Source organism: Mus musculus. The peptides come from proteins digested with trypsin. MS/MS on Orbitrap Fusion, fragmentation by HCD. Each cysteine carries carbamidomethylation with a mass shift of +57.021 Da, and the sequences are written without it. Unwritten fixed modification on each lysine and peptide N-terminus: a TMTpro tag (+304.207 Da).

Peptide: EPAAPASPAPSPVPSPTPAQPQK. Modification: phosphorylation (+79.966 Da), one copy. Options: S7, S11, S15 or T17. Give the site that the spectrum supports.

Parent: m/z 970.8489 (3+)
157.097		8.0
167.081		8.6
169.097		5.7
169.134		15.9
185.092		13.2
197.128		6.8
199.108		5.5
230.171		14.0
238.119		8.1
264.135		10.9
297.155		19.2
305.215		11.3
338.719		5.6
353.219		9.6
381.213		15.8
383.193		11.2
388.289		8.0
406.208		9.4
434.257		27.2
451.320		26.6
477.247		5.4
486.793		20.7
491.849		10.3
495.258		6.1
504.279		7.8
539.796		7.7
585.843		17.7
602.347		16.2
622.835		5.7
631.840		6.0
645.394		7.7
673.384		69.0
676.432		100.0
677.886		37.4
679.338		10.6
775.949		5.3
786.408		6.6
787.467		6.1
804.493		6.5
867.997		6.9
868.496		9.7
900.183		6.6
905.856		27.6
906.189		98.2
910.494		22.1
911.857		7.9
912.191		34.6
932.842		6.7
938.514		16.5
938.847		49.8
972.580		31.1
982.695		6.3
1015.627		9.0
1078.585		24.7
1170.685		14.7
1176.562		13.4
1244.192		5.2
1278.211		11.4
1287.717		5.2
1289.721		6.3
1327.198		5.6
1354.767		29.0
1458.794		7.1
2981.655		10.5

The modification sits at S7, so the peptide is EPAAPAS[+79.9663]PAPSPVPSPTPAQPQK. The ion evidence from y14++ at 867.997 and b9 at 1176.562 matches a modified S7 and not a modification on S11. The fragment evidence, y10++ at 677.886, b9 at 1176.562 and y10 at 1354.767, agrees with S7 but not with S15. Modification at S7 explains y8++ at 585.843, y10++ at 677.886 and y10 at 1354.767; modification at T17 does not.

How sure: 99%
What each peak is:
157.10	int PS-CO
167.08	int PS-H2O
169.10	int PA
169.13	int PV-CO
185.09	int PS
197.13	int PV
199.11	int PT
297.16	int PAQ
305.22	cleaved tag
338.72	y3++
381.21	int PSPV
383.19	int PSPT
434.26	b1
451.32	y1
486.79	y6++
495.26	int PTPAQ
585.84	y8++
602.35	b3
645.39	a4
673.38	b4
676.43	y3
677.89	y10++
775.95	y12++
787.47	y4-NH3
804.49	y4
868.00	y14++
868.50	y14++ M+1
910.49	b7-H3PO4
972.58	y6
1078.59	b9-H3PO4
1170.69	y8
1176.56	b9
1354.77	y10
1458.79	b13-H3PO4